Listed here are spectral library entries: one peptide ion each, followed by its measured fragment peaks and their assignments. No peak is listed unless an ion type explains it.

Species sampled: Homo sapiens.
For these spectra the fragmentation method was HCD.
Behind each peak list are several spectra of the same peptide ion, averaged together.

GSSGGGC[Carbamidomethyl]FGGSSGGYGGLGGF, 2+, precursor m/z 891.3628
```
120.08 | 45 [imm F]
136.08 | 25 [imm Y]
143.12 | 9 [internal GL-CO]
166.09 | 100 [y1+]
171.11 | 8 [internal GL]
214.08 | 9 [b3-H2O+]
223.11 | 45 [y2+]
228.13 | 18 [internal GGL]
262.12 | 5 [y3-H2O+]
271.10 | 6 [b4-H2O+]
278.11 | 5 [internal GGY]
280.13 | 53 [y3+]
285.16 | 20 [internal GGLG]
328.12 | 8 [b5-H2O+]
393.21 | 18 [y4+]
450.23 | 13 [y5+]
507.26 | 29 [y6+]
545.18 | 11 [b7-H2O+]
563.19 | 8 [b7+]
670.32 | 9 [y7+]
692.24 | 12 [b8-H2O+]
710.26 | 10 [b8+]
727.34 | 5 [y8+]
749.26 | 8 [b9-H2O+]
767.28 | 6 [b9+]
784.36 | 12 [y9+]
806.29 | 5 [b10-H2O+]
824.30 | 6 [b10+]
871.39 | 8 [y10+]
882.35 | 6 [parent-H2O++]
893.32 | 6 [b11-H2O+]
1054.46 | 7 [y13-H2O+]
1072.47 | 9 [y13+]
```
How sure: secure

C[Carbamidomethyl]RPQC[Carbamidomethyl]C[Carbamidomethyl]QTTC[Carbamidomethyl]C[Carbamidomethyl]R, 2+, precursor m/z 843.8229
```
112.09 | 11 [imm R-NH3]
133.04 | 41 [a1+]
158.09 | 14 [y1-NH3+]
175.12 | 66 [y1+]
226.12 | 17 [internal PQ]
317.13 | 100 [b2+]
321.06 | 12 [internal C[Carbamidomethyl]C[Carbamidomethyl]]
478.15 | 15 [y3-NH3+]
596.23 | 10 [y4+]
685.76 | 38 [y10++]
697.28 | 12 [y5+]
834.82 | 26 [parent-H2O++]
835.31 | 67 [parent-NH3++]
985.36 | 11 [y7+]
1145.39 | 20 [y8+]
1352.49 | 9 [b10+]
1353.49 | 11 [y10-NH3+]
1370.51 | 71 [y10+]
```
How sure: secure